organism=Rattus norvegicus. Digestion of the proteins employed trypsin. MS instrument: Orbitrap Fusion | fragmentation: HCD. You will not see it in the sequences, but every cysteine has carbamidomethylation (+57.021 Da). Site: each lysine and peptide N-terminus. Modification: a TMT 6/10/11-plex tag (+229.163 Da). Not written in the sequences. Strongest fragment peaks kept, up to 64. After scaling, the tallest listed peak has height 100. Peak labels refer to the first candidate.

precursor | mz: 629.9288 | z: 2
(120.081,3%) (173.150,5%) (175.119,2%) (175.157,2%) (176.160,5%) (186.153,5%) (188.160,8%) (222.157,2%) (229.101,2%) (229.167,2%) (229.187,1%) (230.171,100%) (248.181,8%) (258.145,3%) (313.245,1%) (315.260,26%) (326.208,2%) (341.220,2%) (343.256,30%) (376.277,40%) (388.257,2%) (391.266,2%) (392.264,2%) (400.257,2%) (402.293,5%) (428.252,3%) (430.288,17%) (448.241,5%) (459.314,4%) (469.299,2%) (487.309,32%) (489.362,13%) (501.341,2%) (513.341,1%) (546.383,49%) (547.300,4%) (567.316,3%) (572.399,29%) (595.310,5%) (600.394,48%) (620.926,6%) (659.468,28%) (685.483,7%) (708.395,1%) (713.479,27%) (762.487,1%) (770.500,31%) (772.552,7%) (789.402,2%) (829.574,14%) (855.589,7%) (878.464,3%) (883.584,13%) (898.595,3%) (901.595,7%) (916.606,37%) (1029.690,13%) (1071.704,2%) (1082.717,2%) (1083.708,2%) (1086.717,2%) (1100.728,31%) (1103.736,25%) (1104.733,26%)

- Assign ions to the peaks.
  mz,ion
376.277,y1 +K
489.362,y2 +L
546.383,y3 +G
659.468,y4 +L
772.552,y5 +L
829.574,y6 +G
916.606,y7 +S
343.256,b1 +L
430.288,b2 +S
487.309,b3 +G
600.394,b4 +L
713.479,b5 +L
770.500,b6 +G
883.584,b7 +L
898.595,y7-H2O
469.299,b3-H2O
315.260,a1
402.293,a2
459.314,a3
572.399,a4
685.483,a5
855.589,a7
620.926,p-H2O++
258.145,internal-SGL
341.220,internal-GLLG
230.171,whole tag

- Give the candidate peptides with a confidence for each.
  LSGLLGLK
Reliability: very high

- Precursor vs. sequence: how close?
  Theoretical m/z = 629.9286, thus error = +0.4 ppm.

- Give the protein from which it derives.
  ADP-ribosylation factor-like protein 6 (Arl6, A0ABK0LT77), residues 7 to 14.

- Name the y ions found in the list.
  y1, y2, y3, y4, y5, y6 and y7.

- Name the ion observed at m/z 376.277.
  The ion observed at m/z 376.277 is y1. It represents the last residue (K), charge 1+.